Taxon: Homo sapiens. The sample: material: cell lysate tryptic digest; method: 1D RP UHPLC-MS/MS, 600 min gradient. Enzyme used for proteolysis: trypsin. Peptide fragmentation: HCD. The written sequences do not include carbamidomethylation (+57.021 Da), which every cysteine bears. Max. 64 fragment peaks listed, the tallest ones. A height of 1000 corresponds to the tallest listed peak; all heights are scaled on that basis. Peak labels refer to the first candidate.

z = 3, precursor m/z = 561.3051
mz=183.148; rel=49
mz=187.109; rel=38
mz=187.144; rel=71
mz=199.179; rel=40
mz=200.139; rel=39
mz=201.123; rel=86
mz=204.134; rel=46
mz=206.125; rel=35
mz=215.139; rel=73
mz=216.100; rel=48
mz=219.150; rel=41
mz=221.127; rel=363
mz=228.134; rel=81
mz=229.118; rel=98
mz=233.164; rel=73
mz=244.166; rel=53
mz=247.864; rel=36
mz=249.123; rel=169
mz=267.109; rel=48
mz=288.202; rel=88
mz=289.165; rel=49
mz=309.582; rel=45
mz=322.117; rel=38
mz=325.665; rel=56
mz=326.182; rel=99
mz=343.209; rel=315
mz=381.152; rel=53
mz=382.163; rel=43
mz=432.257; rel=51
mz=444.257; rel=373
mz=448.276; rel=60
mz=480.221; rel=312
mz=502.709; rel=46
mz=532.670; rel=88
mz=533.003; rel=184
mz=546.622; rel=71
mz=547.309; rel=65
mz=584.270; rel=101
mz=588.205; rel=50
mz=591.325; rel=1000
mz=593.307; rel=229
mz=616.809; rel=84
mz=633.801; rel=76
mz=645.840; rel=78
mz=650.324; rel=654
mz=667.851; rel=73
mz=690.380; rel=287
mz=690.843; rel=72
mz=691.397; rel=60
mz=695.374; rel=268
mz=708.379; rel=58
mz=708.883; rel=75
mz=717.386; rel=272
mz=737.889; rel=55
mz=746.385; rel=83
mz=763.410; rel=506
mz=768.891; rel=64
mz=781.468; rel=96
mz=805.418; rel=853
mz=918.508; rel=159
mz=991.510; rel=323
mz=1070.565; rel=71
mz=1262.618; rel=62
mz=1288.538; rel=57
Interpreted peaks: 343.209 [y3]; 444.257 [y4]; 591.325 [y5]; 805.418 [y7]; 918.508 [y8]; 267.109 [b2]; 381.152 [b3]; 480.221 [b4]; 593.307 [b5]; 650.324 [b6]; 325.665 [b6^2+]; 763.410 [b7]; 991.510 [b9]; 326.182 [y3-NH3]; 746.385 [b7-NH3]; 201.123 [internal LD-CO]; 221.127 [internal FT-CO]; 229.118 [internal LD]; 249.123 [internal FT]
Call: HENVIGLLDVFTPAR selected as M+1
Estimated confidence: 0.90
Mods: none
Chemical formula: C76H121N21O22
Bond coverage: 11 of 14